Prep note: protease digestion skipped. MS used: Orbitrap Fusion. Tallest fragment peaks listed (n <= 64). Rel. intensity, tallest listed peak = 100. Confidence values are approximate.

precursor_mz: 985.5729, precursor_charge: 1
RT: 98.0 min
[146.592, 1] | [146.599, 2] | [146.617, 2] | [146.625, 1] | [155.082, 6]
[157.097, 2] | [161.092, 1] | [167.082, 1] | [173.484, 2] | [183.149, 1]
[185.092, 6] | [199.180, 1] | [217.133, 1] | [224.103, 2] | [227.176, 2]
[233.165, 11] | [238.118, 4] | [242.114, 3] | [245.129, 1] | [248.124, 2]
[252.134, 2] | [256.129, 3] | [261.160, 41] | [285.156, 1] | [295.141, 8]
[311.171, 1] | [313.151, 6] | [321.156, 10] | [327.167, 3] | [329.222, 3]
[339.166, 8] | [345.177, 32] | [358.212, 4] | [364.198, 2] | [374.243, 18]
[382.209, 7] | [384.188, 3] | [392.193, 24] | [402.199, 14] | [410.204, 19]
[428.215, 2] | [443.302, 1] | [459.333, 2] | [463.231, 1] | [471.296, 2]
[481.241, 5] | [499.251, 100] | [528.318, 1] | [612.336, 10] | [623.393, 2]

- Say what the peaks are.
  161.092 (y2 +AA); 248.124 (y3 +S); 345.177 (y4 +P); 402.199 (y5 +G); 499.251 (y6 +P); 612.336 (y7 +L); 261.160 (b2 +FL); 374.243 (b3 +L); 327.167 (y4-H2O); 384.188 (y5-H2O); 481.241 (y6-H2O); 623.393 (b6-H2O); 233.165 (a2); 155.082 (int(PG)); 157.097 (int(PS-CO)); 167.082 (int(PS-H2O)); 185.092 (int(PS)); 199.180 (int(LL-CO)); 224.103 (int(GPS-H2O)); 227.176 (int(LL)); 238.118 (int(PSA-H2O)); 242.114 (int(GPS)); 252.134 (int(PGP)); 256.129 (int(PSA)); 313.151 (int(GPSA)); 339.166 (int(PGPS)); 410.204 (int(PGPSA))

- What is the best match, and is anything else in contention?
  {"FLLLPGPSAA": "very strong"}